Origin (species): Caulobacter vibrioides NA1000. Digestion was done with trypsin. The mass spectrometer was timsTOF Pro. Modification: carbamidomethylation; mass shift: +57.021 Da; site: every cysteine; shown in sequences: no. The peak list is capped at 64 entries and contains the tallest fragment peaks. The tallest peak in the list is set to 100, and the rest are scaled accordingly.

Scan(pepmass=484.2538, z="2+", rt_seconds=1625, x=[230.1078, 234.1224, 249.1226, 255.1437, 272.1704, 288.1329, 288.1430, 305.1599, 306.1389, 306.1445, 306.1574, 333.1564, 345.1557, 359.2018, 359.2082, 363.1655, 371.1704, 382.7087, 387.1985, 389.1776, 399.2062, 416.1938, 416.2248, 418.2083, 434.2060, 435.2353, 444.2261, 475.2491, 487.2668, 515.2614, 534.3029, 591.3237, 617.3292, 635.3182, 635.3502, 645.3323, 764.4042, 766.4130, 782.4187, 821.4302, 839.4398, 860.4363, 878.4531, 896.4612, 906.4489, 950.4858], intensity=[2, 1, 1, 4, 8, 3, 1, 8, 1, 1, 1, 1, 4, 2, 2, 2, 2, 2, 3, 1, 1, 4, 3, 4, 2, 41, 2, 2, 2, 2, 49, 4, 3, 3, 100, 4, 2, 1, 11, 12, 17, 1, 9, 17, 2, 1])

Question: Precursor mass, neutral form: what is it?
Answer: 966.493 Da, from (m/z − 1.00728) × 2.

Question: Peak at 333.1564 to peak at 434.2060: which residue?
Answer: For a gap of 101.0496, the match is threonine (T), with residue mass 101.0477.

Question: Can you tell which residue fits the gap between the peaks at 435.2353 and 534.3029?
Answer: Subtraction gives 99.0676, which matches the residue mass of valine (V) (99.0684).

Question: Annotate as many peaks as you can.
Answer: 272.1704 y2 +PR, 435.2353 y3 +Y, 534.3029 y4 +V, 635.3502 y5 +T, 782.4187 y6 +F, 839.4398 y7 +G, 896.4612 y8 +G, 333.1564 b4, 434.2060 b5 +T, 255.1437 y2-NH3, 418.2083 y3-NH3, 764.4042 y6-H2O, 382.7087 y6-H2O 2+, 821.4302 y7-H2O, 878.4531 y8-H2O, 416.1938 b5-H2O, 515.2614 b6-H2O, 305.1599 a4, 475.2491 p-H2O 2+, 249.1226 int. FT, 288.1329 int. GFT-H2O, 306.1445 int. GFT, 363.1655 int. GGFT

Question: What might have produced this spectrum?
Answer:
1) AGGFTVYPR: 0.99

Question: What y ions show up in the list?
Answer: y2, y3, y4, y5, y6, y7 and y8.

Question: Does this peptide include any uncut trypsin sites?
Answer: It has none.